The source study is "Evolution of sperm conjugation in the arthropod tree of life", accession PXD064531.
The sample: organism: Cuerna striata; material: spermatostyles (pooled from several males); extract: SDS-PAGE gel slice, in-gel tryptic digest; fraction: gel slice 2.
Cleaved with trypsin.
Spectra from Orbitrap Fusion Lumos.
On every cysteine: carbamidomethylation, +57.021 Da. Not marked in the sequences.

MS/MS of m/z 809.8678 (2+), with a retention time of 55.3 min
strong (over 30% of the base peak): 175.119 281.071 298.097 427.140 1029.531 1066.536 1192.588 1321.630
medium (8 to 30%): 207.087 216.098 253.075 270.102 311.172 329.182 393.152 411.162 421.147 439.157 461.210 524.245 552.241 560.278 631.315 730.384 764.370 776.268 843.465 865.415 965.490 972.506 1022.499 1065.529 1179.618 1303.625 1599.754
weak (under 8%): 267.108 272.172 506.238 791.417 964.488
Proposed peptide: CHEYGELVAVGNDR (prob. 0.99)
Mods: only the fixed ones
Theoretical neutral mass: 1617.7206 Da
Precursor mass error: +0.3 ppm
Explained intensity: 58%
Backbone bonds with an ion: 10 of 13
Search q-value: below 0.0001
Identified fragments:
175.12	y1
461.21	y4
560.28	y5
631.32	y6
730.38	y7
843.47	y8
972.51	y9
1029.53	y10
1192.59	y11
1321.63	y12
298.10	b2
427.14	b3
776.27	b6
1303.63	y12-H2O
270.10	a2
267.11	HE internal